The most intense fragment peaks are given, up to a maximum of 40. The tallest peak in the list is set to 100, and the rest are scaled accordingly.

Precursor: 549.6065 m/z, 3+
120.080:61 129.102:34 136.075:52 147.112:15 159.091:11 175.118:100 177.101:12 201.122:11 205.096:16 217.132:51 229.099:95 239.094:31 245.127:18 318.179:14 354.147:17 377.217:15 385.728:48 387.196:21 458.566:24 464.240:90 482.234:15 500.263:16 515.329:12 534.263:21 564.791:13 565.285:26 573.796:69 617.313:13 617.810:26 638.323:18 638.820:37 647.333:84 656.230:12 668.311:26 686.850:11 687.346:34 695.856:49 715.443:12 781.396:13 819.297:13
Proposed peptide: none found
Observed mass: 1645.798 Da

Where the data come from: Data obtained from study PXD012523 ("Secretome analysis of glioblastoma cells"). Sample from Homo sapiens. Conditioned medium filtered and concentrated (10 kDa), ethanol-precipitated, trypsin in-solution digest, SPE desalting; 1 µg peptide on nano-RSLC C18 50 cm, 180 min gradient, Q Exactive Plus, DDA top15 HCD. Recorded for this sample: strain: LN308 glioblastoma cell line; material: conditioned medium (secretome); medium: serum-free DMEM; extract: ethanol-precipitated proteins, tryptic digest. The digesting enzyme was trypsin. Fragment ions were generated by HCD.